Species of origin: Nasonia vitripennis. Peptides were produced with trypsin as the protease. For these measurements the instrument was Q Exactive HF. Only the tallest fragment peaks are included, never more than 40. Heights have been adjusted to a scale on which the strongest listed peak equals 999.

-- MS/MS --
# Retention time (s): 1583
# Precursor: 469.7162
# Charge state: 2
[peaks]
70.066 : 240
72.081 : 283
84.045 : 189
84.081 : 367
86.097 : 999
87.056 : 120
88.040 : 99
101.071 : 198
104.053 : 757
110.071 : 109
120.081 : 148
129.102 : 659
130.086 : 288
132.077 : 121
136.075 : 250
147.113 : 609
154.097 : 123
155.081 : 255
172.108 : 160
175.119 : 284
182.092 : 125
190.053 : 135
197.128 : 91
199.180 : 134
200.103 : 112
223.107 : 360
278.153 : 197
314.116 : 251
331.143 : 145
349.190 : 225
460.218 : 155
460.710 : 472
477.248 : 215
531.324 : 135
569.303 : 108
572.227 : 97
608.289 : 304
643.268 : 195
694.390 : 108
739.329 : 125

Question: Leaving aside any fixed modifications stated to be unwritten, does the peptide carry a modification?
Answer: No modification to report.

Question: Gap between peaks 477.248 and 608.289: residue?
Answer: Here the gap is 131.041, a match for methionine (M) with its residue mass of 131.040.

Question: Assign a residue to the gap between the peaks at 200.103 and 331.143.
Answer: Here the gap is 131.040, a match for methionine (M) with its residue mass of 131.040.

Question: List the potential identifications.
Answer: QAMMQAMK - 99%

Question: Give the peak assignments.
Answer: y1 (147.113), y2 (278.153), y3 (349.190), y4 (477.248), y5 (608.289), y6 (739.329), b2 (200.103), b3 (331.143), y1-H2O (129.102), y1-NH3 (130.086), y4-NH3 (460.218), b2-H2O (182.092), b3-NH3 (314.116), b5-H2O (572.227), b6-H2O (643.268), a1 (101.071), a2 (172.108), parent-H2O²⁺ (460.710), Q-NH3 immonium (84.045), K-NH3 immonium (84.081), M immonium (104.053)

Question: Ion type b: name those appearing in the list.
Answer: b2 and b3.

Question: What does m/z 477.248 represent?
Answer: For m/z 477.248, the assignment is y4: the last 4 residues (QAMK), charge 1+.